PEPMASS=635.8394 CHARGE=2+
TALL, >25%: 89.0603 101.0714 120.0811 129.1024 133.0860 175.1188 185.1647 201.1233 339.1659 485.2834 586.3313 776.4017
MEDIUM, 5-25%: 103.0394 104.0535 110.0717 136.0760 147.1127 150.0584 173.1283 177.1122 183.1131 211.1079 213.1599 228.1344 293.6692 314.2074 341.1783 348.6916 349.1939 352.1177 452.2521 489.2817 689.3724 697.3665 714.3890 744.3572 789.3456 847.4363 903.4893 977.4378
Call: SLLVNPEGPTLM (confidence 70%)
Observed mass: 1269.664 Da
Assigned peaks: 104.05: imm(M), 150.06: y1+, 173.13: a2+, 183.11: b2-H2O+, 201.12: b2+, 314.21: b3+, 744.36: y7+

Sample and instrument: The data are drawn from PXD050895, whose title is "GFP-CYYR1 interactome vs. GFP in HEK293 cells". The sample analysed here came from Homo sapiens. Digest: trypsin. Mass spectrometer Q Exactive HF-X, fragmentation HCD.